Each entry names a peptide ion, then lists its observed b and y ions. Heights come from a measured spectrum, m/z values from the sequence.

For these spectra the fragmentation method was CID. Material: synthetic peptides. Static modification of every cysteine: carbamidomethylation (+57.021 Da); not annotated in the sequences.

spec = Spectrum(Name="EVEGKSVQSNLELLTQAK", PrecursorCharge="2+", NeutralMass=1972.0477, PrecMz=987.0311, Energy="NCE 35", MZ=[346.208, 358.161, 415.182, 447.256, 515.301, 543.277, 560.340, 586.301, 630.309, 650.823, 672.380, 673.424, 707.365, 729.378, 763.907, 779.944, 802.467, 808.454, 814.430, 857.436, 872.976, 913.978, 915.551, 922.510, 944.468, 1029.594, 1058.511, 1116.626, 1171.595, 1244.684, 1300.638, 1343.753, 1413.722, 1430.785, 1526.806, 1558.880, 1615.901, 1627.854, 1744.944, 1755.912, 1826.949, 1844.012], intensity=[3, 2, 1, 20, 1, 8, 17, 1, 7, 2, 1, 24, 3, 11, 2, 10, 18, 56, 4, 15, 42, 20, 15, 32, 9, 19, 4, 58, 8, 64, 12, 32, 15, 100, 20, 2, 5, 7, 1, 5, 3, 1], assignment=["y3", "b3", "b4", "y4", "y9++", "b5", "y5", "b11++", "b6", "b12++", "y12++", "y6", "b13++", "b7", "b14++", "y14++", "y7", "y15++", "b15++", "b8", "y16++", "b17++", "y8", "y17++", "b9", "y9", "b10", "y10", "b11", "y11", "b12", "y12", "b13", "y13", "b14", "y14", "y15", "b15", "y16", "b16", "b17", "y17"])

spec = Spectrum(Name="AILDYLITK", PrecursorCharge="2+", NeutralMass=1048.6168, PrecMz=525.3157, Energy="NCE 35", MZ=[147.113, 185.128, 248.160, 298.213, 319.200, 361.245, 413.239, 433.255, 474.329, 489.797, 576.303, 637.392, 689.387, 752.419, 802.471, 865.503, 903.519, 978.587], intensity=[1, 44, 11, 16, 1, 13, 10, 49, 10, 7, 6, 24, 13, 77, 14, 100, 5, 1], assignment=["y1", "b2", "y2", "b3", "y5++", "y3", "b4", "y7++", "y4", "y8++", "b5", "y5", "b6", "y6", "b7", "y7", "b8", "y8"])

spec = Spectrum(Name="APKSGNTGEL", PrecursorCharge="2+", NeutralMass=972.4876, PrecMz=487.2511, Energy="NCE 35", MZ=[169.097, 261.145, 297.192, 318.166, 328.672, 357.182, 384.224, 419.214, 421.704, 441.246, 451.733, 533.257, 555.289, 590.278, 656.336, 677.310, 713.358, 805.405, 842.400, 902.458], intensity=[5, 5, 14, 5, 1, 4, 3, 9, 100, 4, 52, 2, 14, 2, 10, 18, 17, 16, 33, 1], assignment=["b2", "y2", "b3", "y3", "b7++", "b8++", "b4", "y4", "b9++", "b5", "y9++", "y5", "b6", "y6", "b7", "y7", "b8", "y8", "b9", "y9"])

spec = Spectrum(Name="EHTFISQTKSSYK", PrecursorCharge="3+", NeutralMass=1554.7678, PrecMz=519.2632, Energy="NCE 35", MZ=[147.113, 199.108, 242.624, 267.109, 306.671, 310.176, 357.195, 368.156, 397.208, 421.224, 422.203, 464.740, 472.727, 484.240, 515.225, 521.282, 536.775, 580.291, 594.817, 612.335, 628.309, 645.340, 705.338, 713.383, 715.341, 841.441, 843.400, 928.473, 944.447, 1041.557, 1072.542, 1159.574], intensity=[1, 1, 1, 8, 1, 1, 2, 1, 1, 2, 1, 27, 1, 5, 1, 5, 1, 1, 39, 3, 1, 100, 3, 5, 1, 1, 1, 2, 1, 1, 1, 1], assignment=["y1", "y3++", "y4++", "b2", "y5++", "y2", "y6++", "b3", "y3", "y7++", "b7++", "y8++", "b8++", "y4", "b4", "y9++", "b9++", "b10++", "y10++", "y5", "b5", "y11++", "b12++", "y6", "b6", "y7", "b7", "y8", "b8", "y9", "b9", "b10"])

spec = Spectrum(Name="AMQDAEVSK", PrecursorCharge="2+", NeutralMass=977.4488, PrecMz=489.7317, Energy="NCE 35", MZ=[147.113, 203.085, 234.145, 267.150, 331.143, 333.213, 388.693, 446.170, 454.213, 462.256, 517.208, 533.293, 646.250, 648.320, 745.319, 776.378, 832.351, 907.419], intensity=[2, 23, 9, 1, 11, 8, 74, 8, 22, 12, 4, 10, 4, 41, 8, 100, 6, 1], assignment=["y1", "b2", "y2", "y5++", "b3", "y3", "y7++", "b4", "y8++", "y4", "b5", "y5", "b6", "y6", "b7", "y7", "b8", "y8"])

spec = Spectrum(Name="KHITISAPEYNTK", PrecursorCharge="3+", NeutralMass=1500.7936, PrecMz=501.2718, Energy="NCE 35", MZ=[147.113, 240.650, 248.160, 263.137, 266.161, 297.192, 340.708, 362.203, 376.185, 376.227, 379.245, 411.703, 424.753, 455.219, 480.293, 489.274, 511.761, 525.267, 562.285, 570.806, 593.377, 618.827, 627.828, 654.309, 678.351, 680.409, 687.357, 751.362, 751.446, 822.399, 848.499, 909.431, 977.541, 1022.515, 1123.563], intensity=[1, 1, 1, 1, 1, 1, 2, 6, 100, 100, 2, 7, 2, 2, 2, 4, 1, 3, 1, 1, 4, 1, 1, 3, 1, 3, 2, 51, 51, 1, 1, 2, 1, 1, 1], assignment=["y1", "b4++", "y2", "y4++", "b2", "b5++", "b6++", "y3", "y6++", "b7++", "b3", "y7++", "b8++", "y8++", "b4", "b9++", "y9++", "y4", "y10++", "b10++", "b5", "y11++", "b11++", "y5", "b12++", "b6", "y12++", "y6", "b7", "y7", "b8", "y8", "b9", "y9", "y10"])

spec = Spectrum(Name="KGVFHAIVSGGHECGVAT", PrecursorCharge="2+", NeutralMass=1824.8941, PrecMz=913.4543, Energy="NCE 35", MZ=[285.192, 290.171, 347.193, 432.261, 444.187, 470.274, 507.223, 527.296, 537.238, 569.319, 593.780, 595.825, 629.298, 636.266, 640.357, 660.346, 740.362, 753.441, 768.872, 771.362, 773.325, 818.407, 820.896, 830.346, 849.407, 852.509, 853.925, 887.368, 939.541, 974.400, 996.562, 1053.584, 1073.468, 1186.552, 1190.643, 1257.589, 1319.686, 1394.648, 1479.716, 1536.738, 1541.717, 1635.806, 1697.806], intensity=[1, 1, 1, 2, 1, 1, 3, 3, 2, 5, 1, 2, 1, 2, 8, 4, 9, 17, 19, 3, 5, 87, 4, 1, 26, 25, 100, 8, 6, 14, 4, 4, 12, 6, 5, 5, 11, 3, 1, 1, 2, 1, 1], assignment=["b3", "y3", "y4", "b4", "y9++", "b9++", "y5", "b11++", "y11++", "b5", "y12++", "b12++", "y13++", "y6", "b6", "b13++", "b14++", "b7", "b15++", "y15++", "y7", "b16++", "y16++", "y8", "y17++", "b8", "b17++", "y9", "b9", "y10", "b10", "b11", "y11", "y12", "b12", "y13", "b13", "y14", "b14", "b15", "y15", "b16", "y17"])